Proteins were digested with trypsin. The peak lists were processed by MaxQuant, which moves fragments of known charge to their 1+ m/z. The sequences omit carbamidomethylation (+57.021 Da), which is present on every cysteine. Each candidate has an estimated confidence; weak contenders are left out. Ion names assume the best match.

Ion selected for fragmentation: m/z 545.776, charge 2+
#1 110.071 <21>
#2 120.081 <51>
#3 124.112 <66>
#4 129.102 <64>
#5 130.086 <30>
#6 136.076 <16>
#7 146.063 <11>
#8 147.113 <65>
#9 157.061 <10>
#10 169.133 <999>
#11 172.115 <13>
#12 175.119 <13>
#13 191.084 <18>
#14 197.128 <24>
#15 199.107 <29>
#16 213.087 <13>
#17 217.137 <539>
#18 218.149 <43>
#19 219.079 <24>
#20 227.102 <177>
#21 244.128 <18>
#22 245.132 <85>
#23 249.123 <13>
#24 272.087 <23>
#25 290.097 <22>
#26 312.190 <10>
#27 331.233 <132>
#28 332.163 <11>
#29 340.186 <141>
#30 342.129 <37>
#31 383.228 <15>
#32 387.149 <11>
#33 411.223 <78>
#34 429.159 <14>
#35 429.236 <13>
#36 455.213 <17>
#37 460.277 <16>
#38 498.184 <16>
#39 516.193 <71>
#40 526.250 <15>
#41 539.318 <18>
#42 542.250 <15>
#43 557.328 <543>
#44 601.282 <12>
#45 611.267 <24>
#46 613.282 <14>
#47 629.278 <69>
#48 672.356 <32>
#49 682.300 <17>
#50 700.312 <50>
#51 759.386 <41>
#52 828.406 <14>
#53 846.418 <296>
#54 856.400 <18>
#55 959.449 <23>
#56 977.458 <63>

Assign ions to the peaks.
{"y1-H2O": 129.10, "y1-NH3": 130.09, "y1": 147.11, "int(MS-CO)": 191.08, "int(PE-CO)": 199.11, "int(DP)": 213.09, "a2": 217.14, "y2": 218.15, "int(MS)": 219.08, "int(PE)": 227.10, "b2": 245.13, "int(SSD-H2O)": 272.09, "int(SSD)": 290.10, "y3": 331.23, "b3": 332.16, "int(PEL)": 340.19, "int(DPE)": 342.13, "int(SSDP)": 387.15, "int(PELA)": 411.22, "int(SDPE)": 429.16, "int(DPEL)": 455.21, "y4": 460.28, "y5-H2O": 539.32, "y5": 557.33, "y6": 672.36, "y7": 759.39, "y8-H2O": 828.41, "y8": 846.42, "y9-H2O": 959.45, "y9": 977.46}

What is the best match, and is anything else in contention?
LMSSDPELAK (confidence 0.99)

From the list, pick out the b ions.
b2 and b3.

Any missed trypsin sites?
None present.

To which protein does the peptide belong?
Heat shock protein 75 kDa, mitochondrial (Hsp75, A0A5Q0TYX0, Spodoptera frugiperda), residues 662 to 671 (not unique: other genes encoding it, 1).

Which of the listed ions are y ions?
y1, y2, y3, y4, y5, y6, y7, y8 and y9.